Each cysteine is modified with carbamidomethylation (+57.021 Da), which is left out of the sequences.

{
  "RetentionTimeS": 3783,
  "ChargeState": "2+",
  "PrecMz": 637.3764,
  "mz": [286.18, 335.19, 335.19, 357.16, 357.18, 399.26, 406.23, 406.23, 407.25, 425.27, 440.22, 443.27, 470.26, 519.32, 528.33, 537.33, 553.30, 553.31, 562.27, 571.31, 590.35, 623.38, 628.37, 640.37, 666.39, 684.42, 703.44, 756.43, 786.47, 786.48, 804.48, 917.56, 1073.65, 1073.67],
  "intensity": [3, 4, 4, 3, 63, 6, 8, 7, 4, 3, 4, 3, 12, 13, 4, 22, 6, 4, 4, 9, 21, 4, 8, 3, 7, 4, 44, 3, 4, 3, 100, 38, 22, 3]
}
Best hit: AEK[+27.9949]ITLALATSK (very likely, 90%)
Elemental formula: C56H100N14O19 | Calculated monoisotopic mass: 1272.7289 Da | Explained intensity: 88% | Bonds covered: 8 of 11 | Protein: Capsid and scaffold protein (A0A6M4B771) | Residues: 258-269 | Measured neutral mass: 1272.738 Da | Order taken from the database: A1-E2, T10-K12
Marked peaks: {"804.48": "y8", "357.18": "b3", "703.44": "y7", "917.56": "y9", "537.33": "y10++", "1073.65": "y10", "590.35": "y6", "519.32": "y5", "470.26": "b4", "571.31": "b5", "628.37": "precursor-H2O++", "406.23": "y4", "666.39": "b6-H2O", "553.30": "b5-H2O", "399.26": "internal ITLA", "335.19": "y3", "528.33": "y10-H2O++", "786.47": "y8-H2O", "286.18": "internal TLA"}

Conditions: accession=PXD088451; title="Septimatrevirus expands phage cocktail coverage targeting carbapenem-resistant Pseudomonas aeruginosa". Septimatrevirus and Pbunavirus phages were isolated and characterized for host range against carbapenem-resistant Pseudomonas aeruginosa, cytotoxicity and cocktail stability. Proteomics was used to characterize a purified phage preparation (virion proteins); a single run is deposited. Protease for the digest: trypsin. Acquisition was done on timsTOF HT.